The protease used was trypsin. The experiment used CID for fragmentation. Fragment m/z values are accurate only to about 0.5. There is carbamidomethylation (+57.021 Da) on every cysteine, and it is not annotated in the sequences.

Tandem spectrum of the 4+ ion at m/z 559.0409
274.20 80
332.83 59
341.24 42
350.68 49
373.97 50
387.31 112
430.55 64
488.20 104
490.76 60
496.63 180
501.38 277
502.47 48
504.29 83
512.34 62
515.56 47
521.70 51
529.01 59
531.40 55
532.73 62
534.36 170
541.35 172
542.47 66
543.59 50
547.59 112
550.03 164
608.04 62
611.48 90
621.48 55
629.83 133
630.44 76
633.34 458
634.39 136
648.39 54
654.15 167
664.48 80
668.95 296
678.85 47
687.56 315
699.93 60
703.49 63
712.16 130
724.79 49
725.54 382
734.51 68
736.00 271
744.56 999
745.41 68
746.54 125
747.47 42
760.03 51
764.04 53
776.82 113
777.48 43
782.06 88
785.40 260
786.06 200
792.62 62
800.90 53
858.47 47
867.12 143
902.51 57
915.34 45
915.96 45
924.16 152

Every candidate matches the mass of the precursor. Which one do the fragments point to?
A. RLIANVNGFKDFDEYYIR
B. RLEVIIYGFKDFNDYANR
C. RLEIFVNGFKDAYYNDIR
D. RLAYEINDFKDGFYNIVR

RLAYEINDFKDGFYNIVR, listed as D. Matched ions (b and y): 2 for A, 6 for B, 6 for C and 23 for D.

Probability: 99%
Ions assigned:
274.20	y(2)
341.24	b(3)
387.31	y(3)
488.20	b(8)²⁺
501.38	y(4)
502.47	y(4) isotope
504.29	b(4)
629.83	y(10)²⁺
633.34	b(5)
634.39	b(5) isotope
654.15	b(16)³⁺
664.48	y(5)
687.56	y(11)²⁺
712.16	b(12)²⁺
744.56	y(12)²⁺
746.54	b(6)
747.47	b(6) isotope
785.40	b(13)²⁺
800.90	y(13)²⁺
867.12	b(14)²⁺
924.16	b(15)²⁺